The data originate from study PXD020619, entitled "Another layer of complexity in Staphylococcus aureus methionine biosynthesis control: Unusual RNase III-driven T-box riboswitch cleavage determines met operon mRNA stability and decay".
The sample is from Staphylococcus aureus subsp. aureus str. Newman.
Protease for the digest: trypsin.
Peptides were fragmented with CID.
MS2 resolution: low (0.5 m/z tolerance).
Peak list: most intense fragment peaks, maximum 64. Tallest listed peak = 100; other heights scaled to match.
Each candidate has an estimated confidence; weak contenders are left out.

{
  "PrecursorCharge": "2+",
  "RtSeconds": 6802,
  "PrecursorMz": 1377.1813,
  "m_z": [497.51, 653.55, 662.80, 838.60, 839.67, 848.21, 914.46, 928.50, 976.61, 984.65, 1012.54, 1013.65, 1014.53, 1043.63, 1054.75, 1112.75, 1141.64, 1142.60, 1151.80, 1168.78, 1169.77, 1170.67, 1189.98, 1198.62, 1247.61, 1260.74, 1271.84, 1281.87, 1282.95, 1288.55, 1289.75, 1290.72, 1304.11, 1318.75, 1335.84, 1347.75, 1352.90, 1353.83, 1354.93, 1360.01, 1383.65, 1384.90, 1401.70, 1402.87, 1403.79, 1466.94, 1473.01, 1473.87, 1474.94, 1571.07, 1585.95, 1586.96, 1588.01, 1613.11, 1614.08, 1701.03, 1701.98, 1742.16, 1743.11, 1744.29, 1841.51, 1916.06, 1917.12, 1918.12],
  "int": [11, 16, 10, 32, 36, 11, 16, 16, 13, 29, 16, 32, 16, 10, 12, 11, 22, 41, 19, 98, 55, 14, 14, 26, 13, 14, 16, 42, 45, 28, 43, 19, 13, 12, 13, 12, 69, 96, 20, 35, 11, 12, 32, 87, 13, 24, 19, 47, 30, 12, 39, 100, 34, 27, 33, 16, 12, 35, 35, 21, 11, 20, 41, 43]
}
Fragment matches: 497.51: b4; 653.55: y6; 838.60: y8; 984.65: a9; 1012.54: b9; 1054.75: y10; 1141.64: b10; 1151.80: y11-17; 1168.78: y11; 1169.77: y11 isotope; 1260.74: a11; 1281.87: y12; 1288.55: b11; 1335.84: y13-17; 1352.90: y13; 1401.70: b12; 1585.95: b14; 1613.11: y15; 1614.08: y15 isotope; 1742.16: y16; 1743.11: y16 isotope; 1916.06: b17
Sequence: MIDHGMNNVEFIAINTDGQALNLSK[Label:13C(6)15N(2)]
Posterior probability: 90%
PTMs: a heavy SILAC label on K25
Calculated mass: 2752.3404 Da
Precursor error: +2.8 ppm
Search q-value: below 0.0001
Order not fixed by the main ion series: M1-H4, G5-V9, T16-D17, G18-Q19, A20-K25